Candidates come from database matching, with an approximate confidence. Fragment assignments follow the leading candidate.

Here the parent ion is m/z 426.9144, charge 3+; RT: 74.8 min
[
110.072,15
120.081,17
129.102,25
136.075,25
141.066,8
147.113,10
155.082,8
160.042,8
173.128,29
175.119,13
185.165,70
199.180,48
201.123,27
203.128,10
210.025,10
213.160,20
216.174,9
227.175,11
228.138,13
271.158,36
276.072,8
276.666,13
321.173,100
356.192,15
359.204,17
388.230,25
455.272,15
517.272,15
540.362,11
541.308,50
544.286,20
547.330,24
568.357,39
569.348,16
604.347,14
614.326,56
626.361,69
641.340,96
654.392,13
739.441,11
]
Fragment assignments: y1 +R at 175.119; y3 +VN at 388.230; y4 +E at 517.272; y5 +P at 614.326; y6^2 +P at 356.192; y9^2 +IRL at 547.330; y10^2 +N at 604.347; b4 at 455.272; b4^2 at 228.138; b5 +L at 568.357; a5 at 540.362
Hits:
* ANIRLPPEVNR (0.99)
Formula: C55H95N19O16 | Theoretical neutral mass: 1277.7204 Da | Backbone bonds with an ion: 8 of 10 | From protein: Splicing factor 3B subunit 6 (SF3B6, Q9Y3B4) | Protein positions: 9-19 | Residues the ladder does not order: I3-R4, V9-N10

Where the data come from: Species in the dataset: Homo sapiens and Mus musculus. The digest was prepared with trypsin. The data come from Q Exactive.